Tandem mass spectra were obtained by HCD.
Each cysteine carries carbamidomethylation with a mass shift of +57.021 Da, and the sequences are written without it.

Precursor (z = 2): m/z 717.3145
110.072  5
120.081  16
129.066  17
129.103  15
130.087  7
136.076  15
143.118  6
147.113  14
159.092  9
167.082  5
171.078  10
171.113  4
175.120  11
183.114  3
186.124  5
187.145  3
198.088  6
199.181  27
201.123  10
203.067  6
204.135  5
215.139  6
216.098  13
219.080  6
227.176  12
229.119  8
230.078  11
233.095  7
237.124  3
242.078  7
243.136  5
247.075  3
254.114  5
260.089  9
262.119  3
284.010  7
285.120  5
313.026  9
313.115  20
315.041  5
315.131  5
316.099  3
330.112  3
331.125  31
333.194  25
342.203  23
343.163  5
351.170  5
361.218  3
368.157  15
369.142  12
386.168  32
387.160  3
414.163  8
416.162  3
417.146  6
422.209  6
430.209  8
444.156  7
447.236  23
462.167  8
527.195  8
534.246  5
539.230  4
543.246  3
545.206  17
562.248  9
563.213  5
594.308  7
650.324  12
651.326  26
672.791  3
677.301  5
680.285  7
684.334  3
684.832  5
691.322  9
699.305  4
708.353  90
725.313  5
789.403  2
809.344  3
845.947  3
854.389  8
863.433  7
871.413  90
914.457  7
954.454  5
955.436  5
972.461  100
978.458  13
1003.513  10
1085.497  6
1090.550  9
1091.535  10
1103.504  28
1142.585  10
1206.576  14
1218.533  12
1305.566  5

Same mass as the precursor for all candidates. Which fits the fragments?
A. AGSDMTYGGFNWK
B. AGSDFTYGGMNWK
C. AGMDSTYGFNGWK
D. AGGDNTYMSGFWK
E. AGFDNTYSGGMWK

A.

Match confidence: 99%
Fragment annotation: 147.113: y1 +K, 333.194: y2 +W, 447.236: y3 +N, 594.308: y4 +F, 651.326: y5 +G, 708.353: y6 +G, 871.413: y7 +Y, 972.461: y8 +T, 1103.504: y9 +M, 1218.533: y10 +D, 1305.566: y11 +S, 129.066: b2 +AG, 216.098: b3 +S, 331.125: b4 +D, 462.167: b5 +M, 563.213: b6 +T, 129.103: y1-18, 130.087: y1-17, 430.209: y3-17, 691.322: y6-17, 854.389: y7-17, 954.454: y8-18, 955.436: y8-17, 1085.497: y9-18, 543.246: y9-18^2, 672.791: y12-18^2, 198.088: b3-18, 313.115: b4-18, 444.156: b5-18, 545.206: b6-18, 203.067: internal-SD, 219.080: internal-DM-28, 233.095: internal-MT, 242.078: internal-GSD-18, 247.075: internal-DM, 260.089: internal-GSD, 262.119: internal-FN, 120.081: Imm-F, 136.076: Imm-Y, 159.092: Imm-W